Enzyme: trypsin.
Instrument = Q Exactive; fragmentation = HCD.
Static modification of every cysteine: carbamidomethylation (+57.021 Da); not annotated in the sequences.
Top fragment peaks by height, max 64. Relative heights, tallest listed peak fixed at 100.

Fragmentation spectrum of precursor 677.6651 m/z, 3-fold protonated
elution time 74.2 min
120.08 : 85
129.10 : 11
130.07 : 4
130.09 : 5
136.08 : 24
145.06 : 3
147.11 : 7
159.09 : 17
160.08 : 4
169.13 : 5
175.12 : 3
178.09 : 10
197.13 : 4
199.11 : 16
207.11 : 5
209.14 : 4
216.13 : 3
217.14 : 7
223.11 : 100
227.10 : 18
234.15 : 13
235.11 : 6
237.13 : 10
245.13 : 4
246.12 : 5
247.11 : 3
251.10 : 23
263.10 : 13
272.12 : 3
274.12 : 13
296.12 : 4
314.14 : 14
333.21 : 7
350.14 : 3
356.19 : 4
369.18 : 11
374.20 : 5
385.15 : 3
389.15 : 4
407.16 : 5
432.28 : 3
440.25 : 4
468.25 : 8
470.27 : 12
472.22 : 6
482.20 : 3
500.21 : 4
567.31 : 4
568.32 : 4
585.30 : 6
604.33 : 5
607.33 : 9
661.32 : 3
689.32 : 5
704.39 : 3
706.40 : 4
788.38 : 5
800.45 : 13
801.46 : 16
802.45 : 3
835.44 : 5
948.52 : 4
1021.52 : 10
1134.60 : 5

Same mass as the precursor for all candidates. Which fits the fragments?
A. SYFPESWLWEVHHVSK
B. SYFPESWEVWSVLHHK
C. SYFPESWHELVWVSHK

A

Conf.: 99%
Assignments: 147.11 -> y1; 234.15 -> y2; 333.21 -> y3; 470.27 -> y4; 607.33 -> y5; 706.40 -> y6; 835.44 -> y7; 1021.52 -> y8; 1134.60 -> y9; 251.10 -> b2; 129.10 -> y1-H2O; 130.09 -> y1-NH3; 216.13 -> y2-H2O; 223.11 -> a2; 199.11 -> internal PE-CO; 209.14 -> internal VH-CO; 217.14 -> internal FP-CO; 227.10 -> internal PE; 237.13 -> internal VH; 245.13 -> internal FP; 246.12 -> internal SW-CO; 274.12 -> internal SW; 296.12 -> internal PES-H2O; 314.14 -> internal PES; 374.20 -> internal VHH; 500.21 -> internal PESW; 120.08 -> immonium F; 136.08 -> immonium Y; 159.09 -> immonium W